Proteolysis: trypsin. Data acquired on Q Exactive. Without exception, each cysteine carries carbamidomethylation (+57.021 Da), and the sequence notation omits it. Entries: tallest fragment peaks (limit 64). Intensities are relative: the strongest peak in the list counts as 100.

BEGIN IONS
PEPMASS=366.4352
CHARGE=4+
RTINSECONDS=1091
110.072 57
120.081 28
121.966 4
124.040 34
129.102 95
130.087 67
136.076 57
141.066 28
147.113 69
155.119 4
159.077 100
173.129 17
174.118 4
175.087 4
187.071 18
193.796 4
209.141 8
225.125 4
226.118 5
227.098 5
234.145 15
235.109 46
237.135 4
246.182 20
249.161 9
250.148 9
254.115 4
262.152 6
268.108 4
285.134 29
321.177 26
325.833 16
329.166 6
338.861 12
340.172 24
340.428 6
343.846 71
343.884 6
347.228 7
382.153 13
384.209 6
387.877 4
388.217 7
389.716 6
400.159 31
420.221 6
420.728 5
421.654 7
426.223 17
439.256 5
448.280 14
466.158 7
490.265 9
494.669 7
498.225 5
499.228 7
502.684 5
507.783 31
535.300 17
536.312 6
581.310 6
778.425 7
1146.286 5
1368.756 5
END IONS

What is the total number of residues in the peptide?
It has 13 residues.

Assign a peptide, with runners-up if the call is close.
1. DADFHVDKSTTVK (near certain, 99%)

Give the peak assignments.
159.077 is a2, 129.102 is y1-H2O, 147.113 is y1, 130.087 is y1-NH3, 110.072 is imm(H), 507.783 is y9²⁺, 400.159 is int DFH, 285.134 is int FH, 120.081 is imm(F), 246.182 is y2, 187.071 is b2, 535.300 is y5, 426.223 is y11³⁺, 448.280 is y4, 338.861 is y9³⁺, 209.141 is int HV-CO, 778.425 is y7, 499.228 is b9-H2O²⁺, 347.228 is y3, 581.310 is y10²⁺, 389.716 is y7²⁺, 439.256 is y8²⁺, 237.135 is int HV, 387.877 is y10³⁺, 174.118 is y3²⁺

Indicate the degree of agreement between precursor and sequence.
We calculate m/z 366.4348, so the error is +1.2 ppm.

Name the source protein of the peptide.
Alpha-1-antiproteinase (Serpina1, P17475), residues 223 to 235; number of other genes with the same peptide: 1.

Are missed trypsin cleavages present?
No cut occurred after K8, so the count is 1.

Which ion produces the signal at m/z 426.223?
m/z 426.223 = y11³⁺; the last 11 residues (DFHVDKSTTVK), charge 3+.